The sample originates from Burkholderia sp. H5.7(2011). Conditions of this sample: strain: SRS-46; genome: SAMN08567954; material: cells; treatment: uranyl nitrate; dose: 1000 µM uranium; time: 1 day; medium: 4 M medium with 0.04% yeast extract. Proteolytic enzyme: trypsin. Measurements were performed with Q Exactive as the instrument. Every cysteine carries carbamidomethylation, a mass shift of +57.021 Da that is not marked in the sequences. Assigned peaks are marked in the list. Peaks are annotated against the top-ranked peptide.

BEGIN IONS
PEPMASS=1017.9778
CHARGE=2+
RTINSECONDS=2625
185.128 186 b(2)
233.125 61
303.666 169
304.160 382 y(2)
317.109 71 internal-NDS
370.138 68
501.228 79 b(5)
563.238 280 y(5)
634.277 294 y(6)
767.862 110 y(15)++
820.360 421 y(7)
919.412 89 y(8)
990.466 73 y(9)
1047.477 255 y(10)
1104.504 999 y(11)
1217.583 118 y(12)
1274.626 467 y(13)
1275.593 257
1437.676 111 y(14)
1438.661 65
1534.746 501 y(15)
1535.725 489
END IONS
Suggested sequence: IANDSPYGLGGAVWAGSDER, probability 0.99
Elemental formula: C88H131N25O31 | Monoisotopic mass: 2033.9443 Da | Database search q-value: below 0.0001 | Order taken from the database: I1-A2, N3-S5, G16-D18, E19-R20